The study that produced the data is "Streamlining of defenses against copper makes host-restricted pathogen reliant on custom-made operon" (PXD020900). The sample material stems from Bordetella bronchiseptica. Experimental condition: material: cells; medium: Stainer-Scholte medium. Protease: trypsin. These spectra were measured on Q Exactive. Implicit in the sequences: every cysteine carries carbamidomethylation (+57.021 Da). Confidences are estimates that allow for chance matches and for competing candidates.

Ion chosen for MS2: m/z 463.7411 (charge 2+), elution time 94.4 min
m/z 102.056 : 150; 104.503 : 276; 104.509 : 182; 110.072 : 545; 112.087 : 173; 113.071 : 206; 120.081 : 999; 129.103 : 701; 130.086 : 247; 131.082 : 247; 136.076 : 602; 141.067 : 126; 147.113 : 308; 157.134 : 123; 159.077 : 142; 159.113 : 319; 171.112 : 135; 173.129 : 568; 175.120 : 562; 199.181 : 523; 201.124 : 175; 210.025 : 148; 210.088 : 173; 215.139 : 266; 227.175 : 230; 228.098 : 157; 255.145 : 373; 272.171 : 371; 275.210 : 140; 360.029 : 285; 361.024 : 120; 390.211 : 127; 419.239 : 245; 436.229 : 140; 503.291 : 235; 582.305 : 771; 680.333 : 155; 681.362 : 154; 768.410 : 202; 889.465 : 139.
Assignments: 112.087 imm. R-NH3, 120.081 imm. F, 131.082 a2, 136.076 imm. Y, 141.067 b2-H2O, 159.077 b2, 175.120 y1, 228.098 b3-H2O, 255.145 y2-NH3, 272.171 y2, 419.239 y3, 582.305 y4, 681.362 y5, 768.410 y6
Hits:
#1 GTSVYFPR - 99%
Modifications: none | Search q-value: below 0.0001 | Protein match: Ribonuclease R (rnr, A0ABR4RCS7) | Protein positions: 334-341 | Organism: Bordetella bronchiseptica | Order not shown by the fragments: G1-T2